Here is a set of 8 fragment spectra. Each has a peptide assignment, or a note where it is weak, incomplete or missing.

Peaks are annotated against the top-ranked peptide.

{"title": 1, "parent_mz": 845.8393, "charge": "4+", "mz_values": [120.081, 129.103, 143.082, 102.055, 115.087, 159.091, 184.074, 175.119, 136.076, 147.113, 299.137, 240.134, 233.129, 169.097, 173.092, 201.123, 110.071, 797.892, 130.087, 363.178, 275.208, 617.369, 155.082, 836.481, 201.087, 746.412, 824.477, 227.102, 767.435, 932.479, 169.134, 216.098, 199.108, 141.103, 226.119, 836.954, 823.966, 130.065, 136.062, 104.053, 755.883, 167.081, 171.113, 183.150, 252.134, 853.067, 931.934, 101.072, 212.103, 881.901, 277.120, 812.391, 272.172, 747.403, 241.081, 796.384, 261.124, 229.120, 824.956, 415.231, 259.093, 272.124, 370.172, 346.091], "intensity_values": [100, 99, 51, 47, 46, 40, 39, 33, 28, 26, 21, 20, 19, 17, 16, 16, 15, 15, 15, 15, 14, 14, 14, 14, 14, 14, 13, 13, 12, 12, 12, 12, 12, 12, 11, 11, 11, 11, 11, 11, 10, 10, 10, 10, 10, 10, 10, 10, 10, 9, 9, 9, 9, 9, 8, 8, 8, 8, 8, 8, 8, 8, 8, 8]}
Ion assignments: 147.113: y1 +K, 275.208: y2 +K, 617.369: y5 +NVE, 746.412: y6 +E, 932.479: y7 +W, 881.901: y14^2+, 143.082: b2 +AA, 272.124: b3 +E, 129.103: y1-H2O, 130.087: y1-NH3, 115.087: a2, 346.091: internal DDD, 102.055: E immonium, 120.081: F immonium, 159.091: W immonium
Peptide: AAEES(+79.97)DDDDDFEVVKNNEDDDWENVEKK at M+1
Posterior probability: 90%

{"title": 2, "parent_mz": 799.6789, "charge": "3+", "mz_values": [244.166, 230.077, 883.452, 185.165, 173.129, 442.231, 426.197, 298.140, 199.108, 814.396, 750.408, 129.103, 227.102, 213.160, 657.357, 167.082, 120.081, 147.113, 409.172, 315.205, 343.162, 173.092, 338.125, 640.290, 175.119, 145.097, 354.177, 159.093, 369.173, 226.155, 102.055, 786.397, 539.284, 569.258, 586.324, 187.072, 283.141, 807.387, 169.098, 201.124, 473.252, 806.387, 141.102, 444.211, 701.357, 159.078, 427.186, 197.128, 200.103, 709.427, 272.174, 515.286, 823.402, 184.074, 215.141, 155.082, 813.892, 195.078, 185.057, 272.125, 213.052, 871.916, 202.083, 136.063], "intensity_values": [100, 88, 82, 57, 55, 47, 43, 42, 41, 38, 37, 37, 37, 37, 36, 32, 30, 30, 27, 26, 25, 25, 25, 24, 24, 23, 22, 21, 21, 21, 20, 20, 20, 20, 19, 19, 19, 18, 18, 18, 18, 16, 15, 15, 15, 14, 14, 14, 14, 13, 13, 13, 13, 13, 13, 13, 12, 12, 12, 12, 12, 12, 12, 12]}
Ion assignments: 147.113: y1 +K, 244.166: y2 +P, 315.205: y3 +A, 515.286: y5 +AE, 586.324: y6 +A, 657.357: y7 +A, 786.397: y8 +E, 883.452: y9 +P, 442.231: y9^2+, 230.077: b2 +DN, 343.162: b3 +L, 444.211: b4 +T, 129.103: y1-H2O, 226.155: y2-H2O, 213.052: b2-NH3, 426.197: b4-H2O, 427.186: b4-NH3, 539.284: b5-H2O, 202.083: a2, 272.125: internal EAA, 298.140: internal PEA, 569.258: internal PEAAAE, 102.055: E immonium, 159.093: W immonium
Peptide: DNLTLWT(+79.97)SSDN(+0.98)GEPEAAAEAPK
Posterior probability: 25%
Alternative assignments: DNLTLWTS(+79.97)SDNGEPEAAAEAPK at M+1, 20%; DNLTLWTSS(+79.97)DNGEPEAAAEAPK at M+1, 20%; DNLTLWT(+79.97)SSDNGEPEAAAEAPK at M+1, 15%

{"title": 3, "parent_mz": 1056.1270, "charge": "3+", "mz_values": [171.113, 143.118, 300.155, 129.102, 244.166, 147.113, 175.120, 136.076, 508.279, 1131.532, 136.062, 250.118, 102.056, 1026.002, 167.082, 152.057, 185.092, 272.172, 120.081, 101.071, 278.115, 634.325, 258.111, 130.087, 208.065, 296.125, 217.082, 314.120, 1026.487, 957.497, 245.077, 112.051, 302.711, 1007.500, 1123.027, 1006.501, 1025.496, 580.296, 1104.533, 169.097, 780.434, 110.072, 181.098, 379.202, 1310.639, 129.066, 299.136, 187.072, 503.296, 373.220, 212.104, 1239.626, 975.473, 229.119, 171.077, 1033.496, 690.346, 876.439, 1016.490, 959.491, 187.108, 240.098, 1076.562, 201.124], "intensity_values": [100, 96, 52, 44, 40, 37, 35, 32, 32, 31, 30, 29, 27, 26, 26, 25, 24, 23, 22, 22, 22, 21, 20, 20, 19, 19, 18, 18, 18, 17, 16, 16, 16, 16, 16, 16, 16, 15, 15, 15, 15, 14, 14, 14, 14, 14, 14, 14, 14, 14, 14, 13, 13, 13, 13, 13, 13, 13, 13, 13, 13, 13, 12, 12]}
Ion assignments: no assignments
Peptide: unidentified

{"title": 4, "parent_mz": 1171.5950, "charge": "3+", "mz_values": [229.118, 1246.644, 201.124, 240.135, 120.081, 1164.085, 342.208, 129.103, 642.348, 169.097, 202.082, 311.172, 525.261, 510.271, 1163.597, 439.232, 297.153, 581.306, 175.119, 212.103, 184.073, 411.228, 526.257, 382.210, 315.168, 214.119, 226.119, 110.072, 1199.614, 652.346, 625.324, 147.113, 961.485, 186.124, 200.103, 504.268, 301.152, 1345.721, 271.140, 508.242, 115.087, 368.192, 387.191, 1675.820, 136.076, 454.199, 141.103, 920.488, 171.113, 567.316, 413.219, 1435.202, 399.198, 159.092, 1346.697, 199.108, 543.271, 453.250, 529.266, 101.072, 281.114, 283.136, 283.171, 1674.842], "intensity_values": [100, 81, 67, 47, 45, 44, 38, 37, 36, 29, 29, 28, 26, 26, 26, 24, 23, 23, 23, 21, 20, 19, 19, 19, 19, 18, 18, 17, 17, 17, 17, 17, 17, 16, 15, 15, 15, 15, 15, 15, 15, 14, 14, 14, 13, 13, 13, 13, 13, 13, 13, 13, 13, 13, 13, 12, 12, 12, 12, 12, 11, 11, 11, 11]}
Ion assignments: 147.113: y1 +K, 504.268: y4 +VEE, 961.485: y8, 1674.842: y16, 1163.597: y25^2+, 229.118: b2 +DL, 342.208: b3 +L, 543.271: b5 +SN, 642.348: b6 +V, 129.103: y1-H2O, 387.191: y3-H2O, 411.228: b4-H2O, 525.261: b5-H2O, 526.257: b5-NH3, 625.324: b6-NH3, 1675.820: b21-H2O, 201.124: a2, 184.073: internal GSG-H2O, 200.103: internal GAA, 202.082: internal GSG, 214.119: internal AAA, 240.135: internal AAP, 271.140: internal NVG, 301.152: internal SNV, 311.172: internal AAAP, 315.168: internal LSN, 368.192: internal PAAAG, 439.232: internal PAAAGA
Peptide: DLLSNVGSGGAAAAPAAAGAAAAGGAAEEAKAEEKVEEK at M+3
Posterior probability: 60%

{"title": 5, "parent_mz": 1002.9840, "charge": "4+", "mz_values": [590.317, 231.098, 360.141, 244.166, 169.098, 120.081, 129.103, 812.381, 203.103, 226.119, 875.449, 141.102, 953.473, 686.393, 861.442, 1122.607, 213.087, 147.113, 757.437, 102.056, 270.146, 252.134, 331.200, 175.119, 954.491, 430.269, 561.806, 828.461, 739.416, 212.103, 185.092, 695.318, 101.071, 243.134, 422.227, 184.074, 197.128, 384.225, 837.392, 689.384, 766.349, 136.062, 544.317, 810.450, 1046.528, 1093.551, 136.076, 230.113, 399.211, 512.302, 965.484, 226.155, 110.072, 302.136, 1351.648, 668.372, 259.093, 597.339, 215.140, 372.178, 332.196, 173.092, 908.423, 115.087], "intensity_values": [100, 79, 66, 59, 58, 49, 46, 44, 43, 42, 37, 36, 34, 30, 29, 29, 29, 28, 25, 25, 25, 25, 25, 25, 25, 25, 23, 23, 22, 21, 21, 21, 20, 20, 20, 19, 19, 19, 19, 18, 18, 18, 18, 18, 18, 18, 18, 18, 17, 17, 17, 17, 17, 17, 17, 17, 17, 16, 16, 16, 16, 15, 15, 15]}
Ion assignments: 147.113: y1 +K, 244.166: y2 +P, 695.318: y7, 766.349: y8 +A, 837.392: y9 +A, 908.423: y10 +A, 231.098: b2 +TE, 360.141: b3 +E, 1351.648: b26^2+, 129.103: y1-H2O, 226.155: y2-H2O, 384.225: y4-H3PO4, 597.339: y7-H3PO4, 668.372: y8-H3PO4, 739.416: y9-H3PO4, 810.450: y10-H3PO4, 213.087: b2-H2O, 203.103: a2, 252.134: internal TAP-H2O, 270.146: internal TAP, 302.136: internal ETA, 372.178: internal EEI, 102.056: E immonium
Peptide: TEEIETAPAPEPEAERRPSPAAATAEPATEAAAAAAAS(+79.97)PK at M+1
Posterior probability: 90%

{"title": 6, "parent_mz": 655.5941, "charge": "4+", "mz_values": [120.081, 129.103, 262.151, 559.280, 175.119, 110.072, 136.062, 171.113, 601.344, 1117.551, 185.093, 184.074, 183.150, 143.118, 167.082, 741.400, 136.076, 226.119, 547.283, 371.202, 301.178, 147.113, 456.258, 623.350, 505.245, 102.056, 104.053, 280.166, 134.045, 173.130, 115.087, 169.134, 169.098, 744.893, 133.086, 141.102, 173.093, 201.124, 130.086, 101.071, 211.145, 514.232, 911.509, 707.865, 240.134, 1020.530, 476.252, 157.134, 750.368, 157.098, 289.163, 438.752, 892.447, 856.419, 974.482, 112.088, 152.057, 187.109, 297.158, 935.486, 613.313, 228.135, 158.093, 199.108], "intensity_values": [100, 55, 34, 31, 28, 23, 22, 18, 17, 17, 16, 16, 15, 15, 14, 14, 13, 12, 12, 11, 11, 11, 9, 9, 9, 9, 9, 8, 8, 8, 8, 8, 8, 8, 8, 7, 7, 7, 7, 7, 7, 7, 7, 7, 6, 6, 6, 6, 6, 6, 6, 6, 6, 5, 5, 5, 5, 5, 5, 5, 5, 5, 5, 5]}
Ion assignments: 175.119: y1 +R, 262.151: y2 +S, 514.232: y4 +HD, 613.313: y5 +V, 750.368: y6 +H, 892.447: y8 +AA, 1117.551: y10 +PQ, 559.280: y10^2+, 707.865: y13^2+ +PSI, 171.113: b2 +LG, 158.093: y1-NH3, 974.482: b9-H2O, 143.118: a2, 297.158: internal PQA, 101.071: Q immonium, 110.072: H immonium, 112.088: R-NH3 immonium
Peptide: LGLNRLS(+79.97)ASVLPSIPQAAHVHDSR at M+1
Posterior probability: 70%
Alternative assignments: LGLNRLSAS(+79.97)VLPSIPQAAHVHDSR at M+1, 20%
Localization is not certain.

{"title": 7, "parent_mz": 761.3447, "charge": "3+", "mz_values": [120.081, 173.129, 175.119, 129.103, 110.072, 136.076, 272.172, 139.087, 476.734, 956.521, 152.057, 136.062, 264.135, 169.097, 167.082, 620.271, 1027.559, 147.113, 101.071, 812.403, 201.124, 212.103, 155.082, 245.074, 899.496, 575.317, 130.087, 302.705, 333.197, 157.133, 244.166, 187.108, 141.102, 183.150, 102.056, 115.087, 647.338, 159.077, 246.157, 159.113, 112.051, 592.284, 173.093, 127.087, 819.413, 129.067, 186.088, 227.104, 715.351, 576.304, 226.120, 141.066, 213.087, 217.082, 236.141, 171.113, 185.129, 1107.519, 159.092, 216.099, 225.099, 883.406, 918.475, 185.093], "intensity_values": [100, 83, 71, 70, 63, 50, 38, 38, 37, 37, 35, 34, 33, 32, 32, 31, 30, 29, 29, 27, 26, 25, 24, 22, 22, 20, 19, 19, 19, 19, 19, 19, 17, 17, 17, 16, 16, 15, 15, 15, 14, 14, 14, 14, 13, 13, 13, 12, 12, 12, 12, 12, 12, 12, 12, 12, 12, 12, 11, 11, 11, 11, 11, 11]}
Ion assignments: 175.119: y1 +R, 246.157: y2 +A, 575.317: y5 +SEL, 899.496: y8 +PNL, 956.521: y9 +G, 1027.559: y10 +A, 225.099: b2 +HS, 102.056: E immonium, 110.072: H immonium
Peptide: HSS(+79.97)STSSSANDLAGPNLSELAR at M+1
Posterior probability: 20%
Alternative assignments: HSSS(+79.97)TSSSANDLAGPNLSELAR at M+1, 20%; HSSSTS(+79.97)SSANDLAGPNLSELAR at M+1, 10%; HSSST(+79.97)SSSANDLAGPNLSELAR at M+1, 10%
Localization is not certain.

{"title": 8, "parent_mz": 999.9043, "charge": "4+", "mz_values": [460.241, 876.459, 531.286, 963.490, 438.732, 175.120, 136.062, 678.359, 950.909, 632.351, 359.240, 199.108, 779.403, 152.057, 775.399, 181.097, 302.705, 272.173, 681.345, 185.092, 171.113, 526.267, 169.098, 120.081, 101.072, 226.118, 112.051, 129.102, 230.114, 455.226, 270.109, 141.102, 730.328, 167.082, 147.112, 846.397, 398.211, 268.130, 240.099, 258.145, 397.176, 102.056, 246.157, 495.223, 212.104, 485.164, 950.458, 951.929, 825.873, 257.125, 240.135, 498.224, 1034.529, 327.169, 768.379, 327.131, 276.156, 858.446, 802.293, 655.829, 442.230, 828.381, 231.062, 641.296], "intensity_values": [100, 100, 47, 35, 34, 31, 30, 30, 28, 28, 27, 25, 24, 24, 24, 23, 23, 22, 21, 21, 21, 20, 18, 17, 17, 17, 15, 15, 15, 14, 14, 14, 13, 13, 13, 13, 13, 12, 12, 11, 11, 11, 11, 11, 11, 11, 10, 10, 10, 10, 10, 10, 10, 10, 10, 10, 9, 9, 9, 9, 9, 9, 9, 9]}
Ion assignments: 175.120: y1 +R, 246.157: y2 +A, 359.240: y3 +L, 531.286: y5 +GD, 678.359: y6 +F, 779.403: y7 +T, 876.459: y8 +P, 438.732: y8^2+, 963.490: y9 +S, 1034.529: y10 +A, 230.114: b2 +QT, 858.446: y8-H2O, 212.104: b2-H2O, 846.397: b8-H3PO4, 101.072: a1, 485.164: internal TTTT(+79.97), 526.267: internal PTAQQ, 102.056: E immonium, 120.081: F immonium
Peptide: QTTTT(+79.97)TTEPTAQQDQESNDNNDDDDDASPTFGDLAR at M+2
Posterior probability: 15%
Alternative assignments: QTT(+79.97)TTTTEPTAQQDQESNDNNDDDDDASPTFGDLAR at M+2, 15%; QTTTTT(+79.97)TEPTAQQDQESNDNNDDDDDASPTFGDLAR at M+2, 15%; QTTTTTT(+79.97)EPTAQQDQESNDNNDDDDDASPTFGDLAR at M+2, 15%
Localization is not certain.

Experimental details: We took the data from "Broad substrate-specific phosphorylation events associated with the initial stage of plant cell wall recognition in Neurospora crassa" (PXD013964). In terms of species, the sample is from Neurospora crassa. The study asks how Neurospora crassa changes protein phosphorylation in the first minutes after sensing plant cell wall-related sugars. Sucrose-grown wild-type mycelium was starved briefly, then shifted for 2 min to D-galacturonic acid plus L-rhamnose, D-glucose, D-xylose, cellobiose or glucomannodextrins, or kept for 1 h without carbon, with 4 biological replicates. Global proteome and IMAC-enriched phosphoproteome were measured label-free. The peptides come from proteins digested with trypsin. The mass spectrometer was Q Exactive.